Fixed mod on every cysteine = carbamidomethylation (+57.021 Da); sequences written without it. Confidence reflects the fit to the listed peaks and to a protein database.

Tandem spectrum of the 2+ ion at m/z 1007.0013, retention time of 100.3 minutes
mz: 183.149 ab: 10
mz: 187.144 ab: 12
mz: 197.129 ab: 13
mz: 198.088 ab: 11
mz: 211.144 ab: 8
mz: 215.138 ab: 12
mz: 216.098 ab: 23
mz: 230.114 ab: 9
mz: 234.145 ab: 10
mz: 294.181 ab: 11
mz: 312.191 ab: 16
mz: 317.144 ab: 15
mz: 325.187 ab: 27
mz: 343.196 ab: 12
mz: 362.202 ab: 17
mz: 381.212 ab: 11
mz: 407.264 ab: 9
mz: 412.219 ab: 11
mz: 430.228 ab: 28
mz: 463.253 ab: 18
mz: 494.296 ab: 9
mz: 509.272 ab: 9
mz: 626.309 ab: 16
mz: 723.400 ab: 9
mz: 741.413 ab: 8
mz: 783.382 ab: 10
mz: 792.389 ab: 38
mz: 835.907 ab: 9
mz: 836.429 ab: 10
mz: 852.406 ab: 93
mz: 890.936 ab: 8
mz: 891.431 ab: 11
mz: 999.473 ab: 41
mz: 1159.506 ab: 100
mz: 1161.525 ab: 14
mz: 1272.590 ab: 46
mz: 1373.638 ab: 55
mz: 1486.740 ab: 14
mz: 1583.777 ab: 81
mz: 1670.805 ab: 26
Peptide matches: {"ITQSPLTICFPEYTGASK": "99%"}
Theoretical neutral mass: 2011.9925 Da; Precursor mass error: -2.2 ppm
Ion assignments: internal PL-28 (183.149) | a2 (187.144) | b2-18 (197.129) | internal QS-18 (198.088) | internal PL (211.144) | b2 (215.138) | internal QS (216.098) | internal TQ (230.114) | y2 (234.145) | internal PLT-18 (294.181) | internal PLT (312.191) | internal TQS (317.144) | b3-18 (325.187) | b3 (343.196) | y4 (362.202) | b4-18 (412.219) | b4 (430.228) | y5 (463.253) | b5-18 (509.272) | y6 (626.309) | b7-18 (723.400) | b7 (741.413) | y14-18^2 (783.382) | y14^2 (792.389) | y15^2 (835.907) | y8 (852.406) | y16-18^2 (890.936) | y16-17^2 (891.431) | y9 (999.473) | y10 (1159.506) | y11 (1272.590) | y12 (1373.638) | y14 (1583.777) | y15 (1670.805)

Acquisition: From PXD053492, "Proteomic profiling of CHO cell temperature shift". Sampled organism(s): Cricetulus griseus. Conditions of this sample: strain: CHO-K1 (monoclonal antibody producing); material: cells; medium: SFM-II; treatment: 37 °C (no shift). Proteins were cut into peptides with trypsin. The instrument was Orbitrap Eclipse, and the fragmentation method was HCD.